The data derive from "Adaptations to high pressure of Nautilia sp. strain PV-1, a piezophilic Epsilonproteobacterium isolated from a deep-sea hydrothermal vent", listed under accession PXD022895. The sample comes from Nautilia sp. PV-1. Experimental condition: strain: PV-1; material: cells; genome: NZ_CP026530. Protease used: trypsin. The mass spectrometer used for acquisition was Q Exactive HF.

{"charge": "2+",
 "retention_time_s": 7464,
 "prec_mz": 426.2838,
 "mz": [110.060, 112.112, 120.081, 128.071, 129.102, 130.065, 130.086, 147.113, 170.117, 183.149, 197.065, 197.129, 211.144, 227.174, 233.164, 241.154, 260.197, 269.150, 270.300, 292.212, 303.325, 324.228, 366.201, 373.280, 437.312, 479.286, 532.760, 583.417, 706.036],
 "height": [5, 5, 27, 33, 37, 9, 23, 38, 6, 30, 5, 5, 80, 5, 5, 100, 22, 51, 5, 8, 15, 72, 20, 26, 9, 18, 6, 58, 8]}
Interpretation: [Delta:H(2)C(2)]-LEPIILK
Posterior probability: 0.90
Precursor mass error: +0.3 ppm
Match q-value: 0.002
Measured neutral mass: 850.553 Da
Stretches of unproven order: L1-E2
Ions assigned: 241.154 [a2], 211.144 [int PI], 324.228 [int PII], 583.417 [y5], 269.150 [b2], 147.113 [y1], 129.102 [y1-18], 183.149 [int PI-28], 373.280 [y3], 130.086 [y1-17], 260.197 [y2], 366.201 [b3], 479.286 [b4], 437.312 [int PIIL], 292.212 [y5(2+)], 227.174 [int II], 112.112 [a1]